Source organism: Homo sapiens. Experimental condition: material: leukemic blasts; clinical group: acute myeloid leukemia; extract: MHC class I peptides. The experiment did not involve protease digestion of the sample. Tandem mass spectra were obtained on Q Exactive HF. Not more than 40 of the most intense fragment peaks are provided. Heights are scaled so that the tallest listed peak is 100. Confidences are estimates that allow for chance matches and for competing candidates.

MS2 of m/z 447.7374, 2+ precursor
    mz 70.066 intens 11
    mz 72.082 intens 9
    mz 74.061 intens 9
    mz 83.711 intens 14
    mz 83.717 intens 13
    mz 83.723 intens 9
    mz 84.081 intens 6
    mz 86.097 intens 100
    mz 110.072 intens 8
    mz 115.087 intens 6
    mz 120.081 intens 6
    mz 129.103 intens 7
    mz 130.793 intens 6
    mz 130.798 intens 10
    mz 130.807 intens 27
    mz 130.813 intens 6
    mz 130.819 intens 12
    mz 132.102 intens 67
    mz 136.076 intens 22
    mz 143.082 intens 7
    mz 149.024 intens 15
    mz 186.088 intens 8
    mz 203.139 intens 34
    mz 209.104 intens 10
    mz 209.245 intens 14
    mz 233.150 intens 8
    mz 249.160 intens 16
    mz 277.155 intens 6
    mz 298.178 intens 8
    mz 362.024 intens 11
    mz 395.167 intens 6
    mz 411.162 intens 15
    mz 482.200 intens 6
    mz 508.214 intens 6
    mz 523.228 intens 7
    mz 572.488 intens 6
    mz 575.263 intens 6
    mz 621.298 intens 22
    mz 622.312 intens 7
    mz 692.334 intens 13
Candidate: AHDSPLAAL (prob. 99%)
Chemical formula: C39H63N11O13; Calculated monoisotopic mass: 893.4607 Da; Matched intensity: 53%; Bond coverage: 6 of 8; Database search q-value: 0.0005; Source protein: WD repeat domain phosphoinositide-interacting protein 2 (WIPI2, Q9Y4P8); Location: 200-208; Taxon: Homo sapiens; Observed mass: 893.460 Da
Peak assignments: [(86.097, "L/I immonium"), (132.102, "y1"), (203.139, "y2"), (621.298, "b6"), (411.162, "b4"), (692.334, "b7"), (70.066, "P immonium"), (209.104, "b2"), (298.178, "int(SPL)"), (110.072, "H immonium"), (143.082, "int(AA)"), (115.087, "int(AA-CO)"), (508.214, "b5")]